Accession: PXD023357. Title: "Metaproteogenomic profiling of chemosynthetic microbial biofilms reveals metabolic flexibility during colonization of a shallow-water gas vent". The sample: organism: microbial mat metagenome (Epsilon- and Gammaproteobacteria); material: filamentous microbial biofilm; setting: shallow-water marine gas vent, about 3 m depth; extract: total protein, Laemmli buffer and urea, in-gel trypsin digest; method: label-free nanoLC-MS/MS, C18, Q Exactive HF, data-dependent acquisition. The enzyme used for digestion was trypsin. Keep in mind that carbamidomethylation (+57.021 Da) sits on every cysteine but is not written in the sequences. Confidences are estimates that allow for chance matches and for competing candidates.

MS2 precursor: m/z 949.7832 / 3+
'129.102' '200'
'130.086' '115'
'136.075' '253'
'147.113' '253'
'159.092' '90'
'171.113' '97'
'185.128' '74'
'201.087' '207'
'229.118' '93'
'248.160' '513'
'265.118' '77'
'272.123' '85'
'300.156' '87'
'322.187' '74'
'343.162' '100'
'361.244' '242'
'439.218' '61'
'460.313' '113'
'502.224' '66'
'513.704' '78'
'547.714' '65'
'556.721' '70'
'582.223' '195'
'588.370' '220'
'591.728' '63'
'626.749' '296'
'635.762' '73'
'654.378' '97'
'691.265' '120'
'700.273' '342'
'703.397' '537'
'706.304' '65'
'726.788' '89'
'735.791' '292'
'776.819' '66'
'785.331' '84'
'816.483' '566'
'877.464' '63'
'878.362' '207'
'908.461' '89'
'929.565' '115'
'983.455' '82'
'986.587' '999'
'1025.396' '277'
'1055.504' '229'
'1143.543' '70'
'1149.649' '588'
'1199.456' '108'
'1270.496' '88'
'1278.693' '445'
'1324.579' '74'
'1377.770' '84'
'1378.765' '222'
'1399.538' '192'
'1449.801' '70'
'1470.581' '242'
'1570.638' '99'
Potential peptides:
1. DTERDNFM[+15.9949]SSAEAVEYGLIDQVLTK (confidence 0.99)
Modified residues: oxidation on M8 | Formula: C121H191N31O46S | Theoretical neutral mass: 2846.3280 Da | Precursor mass error: -0.1 ppm | Explained intensity: 81% | Backbone bonds with an ion: 19 of 24 | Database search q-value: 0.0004 | Measured neutral mass: 2846.328 Da
Fragment ions:
986.59,y9
1149.65,y10
816.48,y7
703.40,y6
248.16,y2
1278.69,y11
700.27,b12++
626.75,b11-H2O++
735.79,b13++
1025.40,b8
147.11,y1
136.08,immonium Y
361.24,y3
1470.58,b13
588.37,y5
201.09,internal AE
878.36,b7
129.10,y1-H2O
1399.54,b12
691.27,b12-H2O++
929.57,y8
130.09,y1-NH3
460.31,y4
1199.46,b10
343.16,internal DQV
171.11,internal AV
229.12,internal VE
726.79,b13-H2O++
1270.50,b11
300.16,internal EAV
272.12,internal AEA
785.33,b14++
1377.77,y12
556.72,b9++
502.22,b4
776.82,b14-NH3++
547.71,b9-H2O++